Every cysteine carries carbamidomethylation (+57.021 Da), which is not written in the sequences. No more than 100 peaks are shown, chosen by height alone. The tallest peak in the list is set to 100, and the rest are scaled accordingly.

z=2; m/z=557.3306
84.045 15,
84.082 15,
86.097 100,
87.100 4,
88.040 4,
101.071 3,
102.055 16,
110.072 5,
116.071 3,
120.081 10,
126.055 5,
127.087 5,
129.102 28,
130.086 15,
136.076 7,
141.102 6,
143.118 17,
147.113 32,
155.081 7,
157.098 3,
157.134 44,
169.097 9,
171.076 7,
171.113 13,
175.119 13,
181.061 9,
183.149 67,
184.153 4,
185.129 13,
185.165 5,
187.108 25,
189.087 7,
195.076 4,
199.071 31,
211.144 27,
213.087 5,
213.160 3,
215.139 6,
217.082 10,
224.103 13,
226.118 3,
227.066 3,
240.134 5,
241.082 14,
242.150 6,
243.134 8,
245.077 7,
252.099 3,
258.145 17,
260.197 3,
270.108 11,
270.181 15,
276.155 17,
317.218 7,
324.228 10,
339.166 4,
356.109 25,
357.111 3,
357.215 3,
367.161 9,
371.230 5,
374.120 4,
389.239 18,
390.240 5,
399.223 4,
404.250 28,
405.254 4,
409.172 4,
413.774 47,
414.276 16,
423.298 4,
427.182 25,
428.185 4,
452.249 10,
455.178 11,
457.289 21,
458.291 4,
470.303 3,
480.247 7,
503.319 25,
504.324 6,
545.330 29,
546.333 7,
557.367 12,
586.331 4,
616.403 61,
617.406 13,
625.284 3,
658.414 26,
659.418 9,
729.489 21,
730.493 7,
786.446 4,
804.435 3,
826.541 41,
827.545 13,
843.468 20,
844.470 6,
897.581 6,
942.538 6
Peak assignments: [(84.05, "Imm-E-H2O"), (84.08, "Imm-K-NH3"), (86.10, "Imm-L/I"), (87.10, "Imm-L/I 13C"), (102.06, "a1"), (129.10, "y1-H2O"), (130.09, "y1-NH3"), (147.11, "y1"), (189.09, "a2"), (199.07, "b2-H2O"), (217.08, "b2"), (240.13, "int SGL-H2O"), (258.15, "int SGL"), (260.20, "y2"), (270.11, "b3-H2O"), (317.22, "y3"), (324.23, "int PIL"), (357.22, "int LVSG"), (367.16, "b4-H2O"), (404.25, "y4"), (405.25, "y4 13C"), (413.77, "y8^2"), (414.28, "y8^2 13C"), (423.30, "int PILV"), (480.25, "b5-H2O"), (503.32, "y5"), (504.32, "y5 13C"), (616.40, "y6"), (617.41, "y6 13C"), (729.49, "y7"), (730.49, "y7 13C"), (826.54, "y8"), (827.55, "y8 13C"), (897.58, "y9")]
Top candidate: ESAPILVSGLK
Match probability: 99%
Formula: C50H88N12O16
Matched intensity: 48%
Bond coverage: 9 of 10
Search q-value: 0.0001
Precursor neutral mass: 1112.647 Da
Residues the ladder does not order: E1-S2
Probable second peptide in the scan: ALGLEDEVGSLEPGKR, charge 3, m/z 557.30; its peaks: y1 175.12, b2 185.13, b3 242.15, y4 457.29, y5 586.33, y7 786.45, y8 843.47, y9 942.54

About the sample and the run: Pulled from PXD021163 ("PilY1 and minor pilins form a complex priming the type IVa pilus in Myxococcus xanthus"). Sampled organism(s): Myxococcus xanthus DK 1622. Recorded for this sample: strain: DK1622 derivative. The protease here was trypsin. Spectra were acquired on Q Exactive.